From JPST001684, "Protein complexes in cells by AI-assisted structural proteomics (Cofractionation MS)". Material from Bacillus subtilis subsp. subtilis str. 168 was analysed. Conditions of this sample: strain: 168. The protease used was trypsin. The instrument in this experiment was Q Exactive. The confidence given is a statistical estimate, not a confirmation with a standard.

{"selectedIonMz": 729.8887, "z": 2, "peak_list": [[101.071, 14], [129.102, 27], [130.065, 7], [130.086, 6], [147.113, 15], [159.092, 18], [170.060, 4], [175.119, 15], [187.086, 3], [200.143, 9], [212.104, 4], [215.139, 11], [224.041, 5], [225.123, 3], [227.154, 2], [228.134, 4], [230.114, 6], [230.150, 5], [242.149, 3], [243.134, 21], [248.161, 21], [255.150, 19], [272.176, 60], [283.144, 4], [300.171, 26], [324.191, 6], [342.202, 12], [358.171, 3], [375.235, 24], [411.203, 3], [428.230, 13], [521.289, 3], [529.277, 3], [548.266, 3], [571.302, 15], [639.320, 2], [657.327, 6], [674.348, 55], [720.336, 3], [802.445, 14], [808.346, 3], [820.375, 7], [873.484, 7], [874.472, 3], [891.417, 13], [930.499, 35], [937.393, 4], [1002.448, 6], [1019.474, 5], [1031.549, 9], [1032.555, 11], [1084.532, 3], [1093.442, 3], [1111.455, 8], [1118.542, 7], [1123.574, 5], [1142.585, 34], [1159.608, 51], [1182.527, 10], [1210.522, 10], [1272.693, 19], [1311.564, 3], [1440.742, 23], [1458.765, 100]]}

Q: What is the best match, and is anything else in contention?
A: WLQTGAKPSDTVR
Confidence: firm, 99%

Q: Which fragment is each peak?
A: 175.12 = y1 | 375.24 = y3 | 674.35 = y6 | 802.45 = y7 | 873.48 = y8 | 930.50 = y9 | 1031.55 = y10 | 1159.61 = y11 | 1272.69 = y12 | 300.17 = b2 | 428.23 = b3 | 529.28 = b4 | 1142.59 = y11-NH3 | 571.30 = y11-H2O++ | 411.20 = b3-NH3 | 639.32 = b6-H2O | 272.18 = a2 | 1458.77 = p | 212.10 = int QT-H2O | 230.11 = int QT | 242.15 = int LQ | 358.17 = int QTGA | 101.07 = imm Q | 159.09 = imm W | 1032.56 = y10 13C

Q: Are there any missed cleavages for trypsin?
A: There are none.

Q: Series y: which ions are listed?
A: y1, y3, y6, y7, y8, y9, y10, y11 and y12.

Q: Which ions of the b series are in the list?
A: b2, b3 and b4.

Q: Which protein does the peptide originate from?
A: Small ribosomal subunit protein bS16 (rpsP, P21474), residues 59 to 71.